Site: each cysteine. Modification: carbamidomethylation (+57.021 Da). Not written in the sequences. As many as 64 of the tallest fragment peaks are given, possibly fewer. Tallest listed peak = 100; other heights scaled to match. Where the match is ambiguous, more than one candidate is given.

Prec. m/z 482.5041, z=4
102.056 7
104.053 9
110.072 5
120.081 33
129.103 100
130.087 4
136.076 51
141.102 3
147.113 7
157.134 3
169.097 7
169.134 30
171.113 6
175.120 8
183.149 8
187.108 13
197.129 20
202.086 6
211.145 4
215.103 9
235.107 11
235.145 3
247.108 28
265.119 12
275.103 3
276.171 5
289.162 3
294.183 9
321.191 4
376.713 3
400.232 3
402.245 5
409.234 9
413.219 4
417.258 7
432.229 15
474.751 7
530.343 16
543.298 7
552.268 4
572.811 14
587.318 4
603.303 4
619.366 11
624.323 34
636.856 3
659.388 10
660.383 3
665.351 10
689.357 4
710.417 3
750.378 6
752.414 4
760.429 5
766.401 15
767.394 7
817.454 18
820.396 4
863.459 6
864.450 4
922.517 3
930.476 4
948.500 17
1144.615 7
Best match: IPPAFCGVYGLKPTHNR (confidence 90%)
PTMs: only the fixed ones; Chemical formula: C88H135N25O22S; Calculated mass: 1925.9934 Da; Precursor mass error: -3.2 ppm; Share of listed intensity explained: 24%; Cleavages seen: 7 of 16; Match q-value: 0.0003; Taxon: Neurospora crassa; Observed mass: 1925.987 Da; Residues whose order the peaks leave open: I1-P2, P3-V8, G10-L11, P13-H15
Matched peaks:
110.072  imm. H
120.081  imm. F
136.076  imm. Y
175.120  y1
183.149  a2
211.145  b2
289.162  y2
376.713  y6++
413.219  int PPAF
543.298  y9++
624.323  y5
752.414  y6
922.517  y8
Probably mixed in: EYVDFKPVMGTELNRK/4 at m/z 482.25, with y1 147.113, y3 417.258, y4 530.343, y5 659.388, y6 760.429, y7 817.454, y8 948.500, y10 1144.615

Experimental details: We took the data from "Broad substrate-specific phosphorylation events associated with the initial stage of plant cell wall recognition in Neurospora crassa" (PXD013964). The analysed material came from Neurospora crassa. Sample details: strain: FGSC 2489; genotype: wild type; medium: Vogel's salts, pre-grown on 2% sucrose; treatment: D-xylose; dose: 2 mM; time: 2 minute. The protein sample was treated with trypsin for digestion. Acquisition was done on Q Exactive.